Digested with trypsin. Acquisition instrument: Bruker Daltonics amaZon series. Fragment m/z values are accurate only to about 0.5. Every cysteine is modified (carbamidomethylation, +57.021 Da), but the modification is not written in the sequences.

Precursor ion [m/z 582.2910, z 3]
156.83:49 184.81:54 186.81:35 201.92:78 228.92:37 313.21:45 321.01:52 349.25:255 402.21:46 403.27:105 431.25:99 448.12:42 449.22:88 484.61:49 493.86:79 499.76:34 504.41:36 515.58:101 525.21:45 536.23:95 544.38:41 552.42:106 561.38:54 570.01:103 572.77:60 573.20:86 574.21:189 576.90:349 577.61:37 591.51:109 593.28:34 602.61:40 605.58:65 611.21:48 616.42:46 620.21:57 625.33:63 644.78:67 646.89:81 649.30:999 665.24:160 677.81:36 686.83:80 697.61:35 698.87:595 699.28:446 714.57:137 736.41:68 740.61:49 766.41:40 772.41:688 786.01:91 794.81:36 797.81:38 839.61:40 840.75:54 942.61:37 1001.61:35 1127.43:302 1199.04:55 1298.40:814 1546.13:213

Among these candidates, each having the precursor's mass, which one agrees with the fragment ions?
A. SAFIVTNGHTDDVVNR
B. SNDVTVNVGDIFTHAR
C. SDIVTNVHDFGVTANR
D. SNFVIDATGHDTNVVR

SNFVIDATGHDTNVVR, choice D. Matched b and y fragment ions: 3 for A, 8 for B, 2 for C and 15 for D.

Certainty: 99%
Fragment annotation: 201.92 (b2); 321.01 (a3); 349.25 (b3); 431.25 (b4-17); 448.12 (b4); 449.22 (y8(2+)); 499.76 (y9(2+)); 515.58 (y14(3+)); 544.38 (b5-17); 561.38 (b5); 649.30 (y12(2+)); 677.81 (b13-18(2+)); 686.83 (b13(2+)); 698.87 (y13(2+)); 736.41 (b14(2+)); 772.41 (y14(2+)); 786.01 (b15(2+))